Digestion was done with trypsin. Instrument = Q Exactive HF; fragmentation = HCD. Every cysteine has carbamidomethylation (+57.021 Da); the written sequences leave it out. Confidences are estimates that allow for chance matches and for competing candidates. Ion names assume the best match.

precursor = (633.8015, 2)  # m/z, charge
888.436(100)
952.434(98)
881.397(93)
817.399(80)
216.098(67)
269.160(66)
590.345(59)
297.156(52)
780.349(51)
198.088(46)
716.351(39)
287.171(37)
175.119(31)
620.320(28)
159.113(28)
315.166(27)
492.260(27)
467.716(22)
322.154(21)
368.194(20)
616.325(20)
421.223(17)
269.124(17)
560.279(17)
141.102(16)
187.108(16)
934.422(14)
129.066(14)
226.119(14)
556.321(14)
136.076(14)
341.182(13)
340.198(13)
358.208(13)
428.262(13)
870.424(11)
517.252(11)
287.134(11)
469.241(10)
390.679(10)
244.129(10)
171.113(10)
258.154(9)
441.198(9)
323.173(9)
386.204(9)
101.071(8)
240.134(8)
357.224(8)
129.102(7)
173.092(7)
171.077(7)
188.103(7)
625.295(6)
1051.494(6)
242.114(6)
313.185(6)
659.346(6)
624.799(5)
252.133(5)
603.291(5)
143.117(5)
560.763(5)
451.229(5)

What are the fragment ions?
ion	m/z
a2	101.071
b2	129.066
internal-VA-CO	143.117
internal-SV-CO	159.113
internal-VA	171.113
internal-AT	173.092
y1	175.119
internal-SV	187.108
a3	188.103
b3-H2O	198.088
b3	216.098
internal-GSV-H2O	226.119
internal-GSV	244.129
y2-CH4SO	258.154
a4	287.171
b4-H2O	297.156
b4	315.166
y2	322.154
y3-CH4SO	357.224
a5	358.208
b5-H2O	368.194
b5	386.204
y6²⁺	390.679
y3	421.223
y4-CH4SO	428.262
y7²⁺	441.198
y8-H2O²⁺	467.716
b6-H2O	469.241
y4	492.260
y9-H2O²⁺	517.252
y5-CH4SO	556.321
y10-H2O²⁺	560.763
y5-NH3	603.291
y5	620.320
precursor-H2O²⁺	624.799
precursor-H2O²⁺ M+1	625.295
y6-CH4SO	716.351
y6	780.349
y7-CH4SO	817.399
y7	881.397
y8-CH4SO	888.436
y8-H2O	934.422
y8	952.434
y9	1051.494

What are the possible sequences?
AGSVATCQAVM(+15.99)R, probability 99%

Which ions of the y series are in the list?
y1, y2, y3, y4, y5, y6, y7, y8 and y9.

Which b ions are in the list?
b2, b3, b4 and b5.

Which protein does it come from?
Pre-mRNA-processing factor 6 (PRPF6, O94906), residues 516 to 527.

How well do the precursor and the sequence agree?
The error is +2.2 ppm, given a calculated m/z of 633.8001.